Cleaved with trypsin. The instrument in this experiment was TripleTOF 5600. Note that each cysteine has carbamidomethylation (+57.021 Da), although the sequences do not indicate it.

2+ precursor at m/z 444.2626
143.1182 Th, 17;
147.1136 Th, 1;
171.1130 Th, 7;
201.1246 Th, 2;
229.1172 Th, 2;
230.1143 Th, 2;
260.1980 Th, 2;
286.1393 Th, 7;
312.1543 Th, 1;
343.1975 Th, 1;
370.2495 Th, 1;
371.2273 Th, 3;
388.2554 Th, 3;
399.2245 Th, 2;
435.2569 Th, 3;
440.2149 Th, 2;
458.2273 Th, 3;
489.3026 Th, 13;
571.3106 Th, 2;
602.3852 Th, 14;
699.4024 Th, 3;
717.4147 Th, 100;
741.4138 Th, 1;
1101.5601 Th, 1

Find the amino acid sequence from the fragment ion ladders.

The precursor has m/z 444.2626 and charge 2+, which gives a neutral mass of 886.511 Da.

y series from the C-terminal end, starting value H2O + H+ (19.018):
y1 147.1136: +128.0958 = K
y2 260.1980: +113.0844 = L/I
y3 388.2554: +128.0574 = Q
y4 489.3026: +101.0472 = T
y5 602.3852: +113.0826 = L/I
y6 717.4147: +115.0295 = D
Subtract the last y ion from the whole peptide (MH+): 170.10 = a gap consistent with A + V, or G + L/I

b series (read from the N-terminus; start 1.007, a proton):
b2 171.1130: +170.1057 = a gap consistent with A + V, or G + L/I
b3 286.1393: +115.0263 = D
b4 399.2245: +113.0852 = L/I
b? 741.4138: +342.1893 = a gap consistent with R + W
From the final b ion to the full peptide (MH+, water subtracted): 128.09 = K

The steps fix <gap 170.1057>DLTQLK, where a mass stands for residues that they leave open. I and L are not distinguished.

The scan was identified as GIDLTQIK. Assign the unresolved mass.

GI accounts for the 170.1057 gap (calc. 170.106).
Its calculated mass is 886.512 Da, and the precursor gives 886.511.

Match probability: 99%
Ions assigned: 143.1182 -> a2, 147.1136 -> y1, 171.1130 -> b2, 201.1246 -> ID-CO internal, 229.1172 -> ID internal, 230.1143 -> TQ internal, 260.1980 -> y2, 286.1393 -> b3, 343.1975 -> LTQ internal, 371.2273 -> y3-NH3, 388.2554 -> y3, 399.2245 -> b4, 435.2569 -> p-H2O++, 458.2273 -> DLTQ internal, 489.3026 -> y4, 602.3852 -> y5, 699.4024 -> y6-H2O, 717.4147 -> y6, 741.4138 -> b7